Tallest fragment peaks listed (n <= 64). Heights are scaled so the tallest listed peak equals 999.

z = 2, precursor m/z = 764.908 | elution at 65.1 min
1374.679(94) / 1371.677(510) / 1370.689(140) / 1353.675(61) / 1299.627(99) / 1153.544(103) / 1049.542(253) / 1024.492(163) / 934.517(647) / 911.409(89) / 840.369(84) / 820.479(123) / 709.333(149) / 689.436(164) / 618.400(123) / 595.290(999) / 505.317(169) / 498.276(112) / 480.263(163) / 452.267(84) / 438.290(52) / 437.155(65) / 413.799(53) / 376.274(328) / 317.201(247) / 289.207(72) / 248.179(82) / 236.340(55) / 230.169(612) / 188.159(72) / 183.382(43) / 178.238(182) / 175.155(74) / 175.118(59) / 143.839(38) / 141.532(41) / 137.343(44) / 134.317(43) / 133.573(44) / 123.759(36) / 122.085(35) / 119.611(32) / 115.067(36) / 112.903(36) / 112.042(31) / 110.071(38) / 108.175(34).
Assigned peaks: 376.27 (y1), 505.32 (y2), 618.40 (y3), 689.44 (y4), 820.48 (y5), 934.52 (y6), 1049.54 (y7), 317.20 (b1), 480.26 (b2), 595.29 (b3), 709.33 (b4), 840.37 (b5), 911.41 (b6), 1024.49 (b7), 1153.54 (b8), 289.21 (a1), 452.27 (a2), 230.17 (intact tag)
Putative IDs:
1. [+229.1629]-SYN[+0.9840]NMALEK[+229.1629], 99%
Modified residues: a TMT 6/10/11-plex tag on the N-terminus, deamidation on N3 and a TMT 6/10/11-plex tag on K9; Elemental formula: C61[13C]8H111N13[15N]2O21S; Explained intensity: 67%; Protein match: Solute carrier family 5 member 12 (SLC5A12, A0ABI7XJU8); Location: 607-615; Protein's organism: Felis catus; Residues the ladder does not order: none

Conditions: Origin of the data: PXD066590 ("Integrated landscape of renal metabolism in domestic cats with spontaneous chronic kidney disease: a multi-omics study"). Material from Felis catus was analysed. The study profiles metabolic reprogramming in the kidneys of domestic cats with spontaneous chronic kidney disease, comparing healthy controls, early-stage (IRIS 1/2) and late-stage (IRIS 3/4) CKD. Renal cortex and medulla proteomes were measured with TMT 6-plex multiplexing, with pooled reference channels in every set, alongside serum metabolomics and tissue RNA-seq. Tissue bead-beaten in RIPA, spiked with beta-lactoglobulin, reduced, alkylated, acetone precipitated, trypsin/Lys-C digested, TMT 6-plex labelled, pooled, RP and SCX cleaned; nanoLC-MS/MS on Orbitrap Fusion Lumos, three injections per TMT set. Sample conditions: material: kidney cortex. Protease used: trypsin. Mass spectrometer used: Orbitrap Fusion Lumos.